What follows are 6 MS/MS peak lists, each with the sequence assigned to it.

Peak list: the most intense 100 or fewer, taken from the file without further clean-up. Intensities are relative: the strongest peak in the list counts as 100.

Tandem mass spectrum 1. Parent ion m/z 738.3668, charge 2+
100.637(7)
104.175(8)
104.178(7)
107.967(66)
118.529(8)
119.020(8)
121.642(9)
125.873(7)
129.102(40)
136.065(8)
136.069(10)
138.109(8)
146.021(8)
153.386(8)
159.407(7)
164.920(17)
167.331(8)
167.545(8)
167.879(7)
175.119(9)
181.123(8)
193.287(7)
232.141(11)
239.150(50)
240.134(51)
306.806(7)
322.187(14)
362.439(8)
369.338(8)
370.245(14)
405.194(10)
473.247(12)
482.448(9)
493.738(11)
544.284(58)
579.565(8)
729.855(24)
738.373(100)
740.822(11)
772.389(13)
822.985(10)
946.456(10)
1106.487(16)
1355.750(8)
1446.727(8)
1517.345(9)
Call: QKIC[Carbamidomethyl]SSLDAPNSR
Assignment confidence: almost certain
Intensity explained: 36%
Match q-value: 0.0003
Protein match: Netrin receptor UNC5B (Unc5b, Q8K1S3)
Residues: 864-876
Measured neutral mass: 1474.719 Da
Order not shown by the fragments: Q1-I3, L7-D8, P10-S12
Annotated peaks: 175.119 (y1), 239.150 (b2-H2O), 240.134 (b2-NH3), 370.245 (b3), 473.247 (y4), 493.738 (b9-NH3²⁺), 544.284 (y5), 729.855 (parent-NH3²⁺), 772.389 (y7), 946.456 (y9), 1106.487 (y10)

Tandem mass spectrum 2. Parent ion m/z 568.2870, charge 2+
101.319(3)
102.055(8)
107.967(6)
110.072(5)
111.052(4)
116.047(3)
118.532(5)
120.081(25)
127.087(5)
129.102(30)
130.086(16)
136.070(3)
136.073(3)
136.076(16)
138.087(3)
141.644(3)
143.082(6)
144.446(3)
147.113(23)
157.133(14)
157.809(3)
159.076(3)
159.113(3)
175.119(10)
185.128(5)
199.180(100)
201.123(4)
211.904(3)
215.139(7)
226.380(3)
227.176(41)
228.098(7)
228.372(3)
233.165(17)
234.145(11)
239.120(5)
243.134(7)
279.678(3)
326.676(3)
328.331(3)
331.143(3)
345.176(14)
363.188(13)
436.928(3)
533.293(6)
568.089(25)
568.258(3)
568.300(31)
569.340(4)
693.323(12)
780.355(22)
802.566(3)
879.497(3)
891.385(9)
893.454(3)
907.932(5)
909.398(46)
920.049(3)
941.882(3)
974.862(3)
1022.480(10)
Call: ILESC[Carbamidomethyl]GIESK
Assignment confidence: almost certain
Intensity explained: 58%
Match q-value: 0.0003
Protein match: TRPM8 channel-associated factor 1 (Tcaf1, Q8BNE1)
Residues: 104-113
Measured neutral mass: 1134.559 Da
Order not shown by the fragments: G6-I7
Annotated peaks: 102.055 (Imm-E), 129.102 (y1-H2O), 130.086 (y1-NH3), 147.113 (y1), 199.180 (a2), 215.139 (internal LE-CO), 227.176 (b2), 234.145 (y2), 243.134 (internal LE), 331.143 (internal C[Carbamidomethyl]GI), 345.176 (y3-H2O), 363.188 (y3), 533.293 (y5), 693.323 (y6), 780.355 (y7), 891.385 (y8-H2O), 909.398 (y8), 1022.480 (y9)

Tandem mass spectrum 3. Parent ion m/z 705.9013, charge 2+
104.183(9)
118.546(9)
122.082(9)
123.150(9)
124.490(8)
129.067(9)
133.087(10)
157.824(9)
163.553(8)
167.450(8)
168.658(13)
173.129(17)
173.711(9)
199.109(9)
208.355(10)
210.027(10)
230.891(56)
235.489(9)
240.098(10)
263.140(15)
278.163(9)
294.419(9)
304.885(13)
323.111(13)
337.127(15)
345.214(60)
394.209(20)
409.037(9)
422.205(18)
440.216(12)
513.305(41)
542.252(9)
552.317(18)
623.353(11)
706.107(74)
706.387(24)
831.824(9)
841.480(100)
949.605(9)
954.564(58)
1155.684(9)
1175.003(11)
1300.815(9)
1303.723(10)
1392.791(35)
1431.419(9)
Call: QQSIISIQPAPTK
Assignment confidence: highly likely
Intensity explained: 39%
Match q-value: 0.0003
Protein match: Cyclic AMP-dependent transcription factor ATF-6 alpha (Atf6, F6VAN0)
Residues: 204-216
Measured neutral mass: 1409.788 Da
Order not shown by the fragments: Q1-I4, S6-Q8, P9-A10, P11-K13
Annotated peaks: 199.109 (internal PT), 240.098 (b2-NH3), 345.214 (y3), 394.209 (internal QPAP), 440.216 (b4-NH3), 513.305 (y5), 552.317 (b5-H2O), 623.353 (y6-H2O), 841.480 (y8), 954.564 (y9)

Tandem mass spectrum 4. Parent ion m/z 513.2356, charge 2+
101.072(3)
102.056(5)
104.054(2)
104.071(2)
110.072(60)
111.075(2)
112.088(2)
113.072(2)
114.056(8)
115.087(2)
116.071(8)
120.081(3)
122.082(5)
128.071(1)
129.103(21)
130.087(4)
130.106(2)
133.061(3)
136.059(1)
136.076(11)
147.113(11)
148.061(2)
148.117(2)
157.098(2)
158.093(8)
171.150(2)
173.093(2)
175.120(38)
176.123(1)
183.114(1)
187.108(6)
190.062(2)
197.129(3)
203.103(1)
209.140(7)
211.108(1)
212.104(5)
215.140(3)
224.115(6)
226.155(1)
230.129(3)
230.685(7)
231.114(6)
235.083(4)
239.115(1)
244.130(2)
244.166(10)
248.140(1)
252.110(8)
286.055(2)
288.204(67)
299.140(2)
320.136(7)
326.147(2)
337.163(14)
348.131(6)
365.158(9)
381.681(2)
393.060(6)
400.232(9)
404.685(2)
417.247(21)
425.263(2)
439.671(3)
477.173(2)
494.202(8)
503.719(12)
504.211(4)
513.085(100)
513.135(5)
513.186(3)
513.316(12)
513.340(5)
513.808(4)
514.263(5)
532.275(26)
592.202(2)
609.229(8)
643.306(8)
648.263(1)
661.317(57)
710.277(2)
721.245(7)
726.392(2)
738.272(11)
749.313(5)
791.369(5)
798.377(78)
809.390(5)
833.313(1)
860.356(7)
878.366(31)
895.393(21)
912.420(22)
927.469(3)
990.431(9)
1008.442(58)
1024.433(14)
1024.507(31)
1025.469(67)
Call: [Acetyl]-ANHEDEIR
Assignment confidence: almost certain
Intensity explained: 53%
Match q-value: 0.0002
Measured neutral mass: 1024.457 Da
Order not shown by the fragments: none
Annotated peaks: 102.056 (Imm-E), 110.072 (Imm-H), 111.075 (Imm-H 13C), 112.088 (Imm-R-NH3), 114.056 (b1), 158.093 (y1-NH3), 175.120 (y1), 176.123 (y1 13C), 224.115 (internal NH-CO), 252.110 (internal NH), 288.204 (y2), 337.163 (a3), 348.131 (b3-NH3), 365.158 (b3), 417.247 (y3), 477.173 (b4-NH3), 494.202 (b4), 514.263 (y4-H2O), 532.275 (y4), 592.202 (b5-NH3), 609.229 (b5), 643.306 (y5-H2O), 661.317 (y5), 710.277 (a6), 721.245 (b6-NH3), 738.272 (b6), 798.377 (y6), 895.393 (y7-NH3), 912.420 (y7), 1025.469 (parent)

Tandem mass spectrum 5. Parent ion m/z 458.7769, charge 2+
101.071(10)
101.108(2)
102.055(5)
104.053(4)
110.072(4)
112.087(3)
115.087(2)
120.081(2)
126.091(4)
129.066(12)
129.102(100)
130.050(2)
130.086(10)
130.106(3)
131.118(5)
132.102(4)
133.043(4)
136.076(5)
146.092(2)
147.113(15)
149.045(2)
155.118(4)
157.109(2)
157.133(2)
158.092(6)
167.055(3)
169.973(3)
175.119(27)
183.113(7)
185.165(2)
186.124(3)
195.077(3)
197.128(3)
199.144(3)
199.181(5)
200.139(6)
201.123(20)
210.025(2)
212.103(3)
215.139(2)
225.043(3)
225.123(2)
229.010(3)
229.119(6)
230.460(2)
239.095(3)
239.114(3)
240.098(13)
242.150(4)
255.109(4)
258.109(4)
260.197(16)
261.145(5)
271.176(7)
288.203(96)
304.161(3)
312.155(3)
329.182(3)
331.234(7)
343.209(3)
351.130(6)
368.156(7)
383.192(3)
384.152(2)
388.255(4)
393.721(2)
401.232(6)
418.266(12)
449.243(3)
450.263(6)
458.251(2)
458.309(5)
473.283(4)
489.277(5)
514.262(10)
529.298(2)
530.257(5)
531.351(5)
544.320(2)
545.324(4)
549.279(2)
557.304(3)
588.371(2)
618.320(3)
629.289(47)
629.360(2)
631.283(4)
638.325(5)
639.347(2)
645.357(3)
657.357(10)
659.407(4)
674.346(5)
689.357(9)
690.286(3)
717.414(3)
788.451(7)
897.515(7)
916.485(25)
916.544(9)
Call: KAESLQIK
Assignment confidence: highly likely
Intensity explained: 31%
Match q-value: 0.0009
Protein match: Bromodomain adjacent to zinc finger domain protein 2B (Baz2b, A2AUY4)
Residues: 1335-1342
Measured neutral mass: 915.539 Da
Order not shown by the fragments: S4-L5
Annotated peaks: 101.071 (Imm-Q), 101.108 (a1), 102.055 (Imm-E), 129.102 (y1-H2O), 130.086 (y1-NH3), 130.106 (y1-H2O 13C), 147.113 (y1), 183.113 (b2-NH3), 200.139 (b2), 260.197 (y2), 312.155 (b3-NH3), 329.182 (b3), 388.255 (y3), 450.263 (parent-NH3²⁺), 529.298 (b5), 588.371 (y5), 629.360 (a6), 639.347 (b6-H2O), 657.357 (b6), 717.414 (y6), 788.451 (y7), 916.544 (parent)

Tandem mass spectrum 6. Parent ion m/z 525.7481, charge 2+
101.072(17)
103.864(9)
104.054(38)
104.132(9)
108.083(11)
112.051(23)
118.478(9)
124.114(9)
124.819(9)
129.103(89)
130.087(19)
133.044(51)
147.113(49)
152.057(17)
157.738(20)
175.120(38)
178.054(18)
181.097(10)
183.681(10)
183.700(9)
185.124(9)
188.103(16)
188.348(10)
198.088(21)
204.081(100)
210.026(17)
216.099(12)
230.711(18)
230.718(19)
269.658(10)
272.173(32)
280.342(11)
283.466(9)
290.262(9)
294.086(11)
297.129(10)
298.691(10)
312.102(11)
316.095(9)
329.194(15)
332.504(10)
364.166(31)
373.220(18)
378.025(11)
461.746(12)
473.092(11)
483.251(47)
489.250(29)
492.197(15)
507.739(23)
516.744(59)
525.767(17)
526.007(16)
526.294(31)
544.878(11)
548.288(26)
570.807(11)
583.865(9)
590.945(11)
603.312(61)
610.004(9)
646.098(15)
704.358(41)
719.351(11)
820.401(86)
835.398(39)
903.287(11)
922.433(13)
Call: QSMTTETPR
Assignment confidence: almost certain
Intensity explained: 27%
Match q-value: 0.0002
Protein match: PHD finger protein 3 (Phf3, B2RQG2)
Residues: 477-485
Measured neutral mass: 1049.482 Da
Order not shown by the fragments: T5-E6
Annotated peaks: 101.072 (a1), 104.054 (Imm-M), 175.120 (y1), 188.103 (a2), 198.088 (b2-H2O), 216.099 (b2), 272.173 (y2), 373.220 (y3), 516.744 (parent-H2O²⁺), 603.312 (y5), 704.358 (y6), 835.398 (y7), 922.433 (y8)

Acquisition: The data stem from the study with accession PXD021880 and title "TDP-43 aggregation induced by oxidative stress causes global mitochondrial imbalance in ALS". The sample comes from Mus musculus. Protease for the digest: trypsin. Instrument for these spectra: Q Exactive HF. Peaks come from MaxQuant's processed lists, in which most multiply charged fragments are given as 1+.